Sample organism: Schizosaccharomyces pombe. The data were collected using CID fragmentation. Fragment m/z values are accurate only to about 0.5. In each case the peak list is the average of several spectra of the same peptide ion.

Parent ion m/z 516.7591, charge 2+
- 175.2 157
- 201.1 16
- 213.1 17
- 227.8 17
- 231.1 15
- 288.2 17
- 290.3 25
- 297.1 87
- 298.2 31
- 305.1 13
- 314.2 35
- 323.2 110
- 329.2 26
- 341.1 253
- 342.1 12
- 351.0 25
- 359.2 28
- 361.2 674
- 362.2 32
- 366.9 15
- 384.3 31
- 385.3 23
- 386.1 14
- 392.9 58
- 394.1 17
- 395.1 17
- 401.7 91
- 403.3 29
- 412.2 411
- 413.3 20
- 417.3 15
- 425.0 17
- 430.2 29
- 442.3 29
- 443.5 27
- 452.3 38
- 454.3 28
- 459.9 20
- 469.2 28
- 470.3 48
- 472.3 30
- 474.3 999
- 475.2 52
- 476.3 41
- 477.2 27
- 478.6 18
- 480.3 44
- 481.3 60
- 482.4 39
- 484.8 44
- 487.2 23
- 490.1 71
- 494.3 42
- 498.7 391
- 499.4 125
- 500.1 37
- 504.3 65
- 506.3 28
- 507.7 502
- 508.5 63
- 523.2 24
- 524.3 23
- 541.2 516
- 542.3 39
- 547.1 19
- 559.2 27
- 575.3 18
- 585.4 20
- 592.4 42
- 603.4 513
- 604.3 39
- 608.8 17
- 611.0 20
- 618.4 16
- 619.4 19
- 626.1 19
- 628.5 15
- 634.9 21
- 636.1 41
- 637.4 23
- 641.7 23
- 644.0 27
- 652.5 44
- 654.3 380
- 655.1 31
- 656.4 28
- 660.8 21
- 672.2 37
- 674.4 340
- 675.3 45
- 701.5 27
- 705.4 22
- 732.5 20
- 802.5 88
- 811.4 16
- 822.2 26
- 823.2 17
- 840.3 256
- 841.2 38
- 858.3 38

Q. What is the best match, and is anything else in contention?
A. ETQAELWR (secure, 99%)

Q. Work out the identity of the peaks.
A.
m/z 175.2: y(1)
m/z 341.1: b(3)-H2O
m/z 359.2: b(3)
m/z 361.2: y(2)
m/z 362.2: y(2) isotope
m/z 401.7: y(6) 2+
m/z 412.2: b(4)-H2O
m/z 430.2: b(4)
m/z 474.3: y(3)
m/z 475.2: y(3) isotope
m/z 507.7: precursor-H2O 2+
m/z 541.2: b(5)-H2O
m/z 559.2: b(5)
m/z 585.4: y(4)-H2O
m/z 603.4: y(4)
m/z 604.3: y(4) isotope
m/z 654.3: b(6)-H2O
m/z 656.4: y(5)-H2O
m/z 674.4: y(5)
m/z 675.3: y(5) isotope
m/z 802.5: y(6)
m/z 840.3: b(7)-H2O
m/z 841.2: b(7)-H2O isotope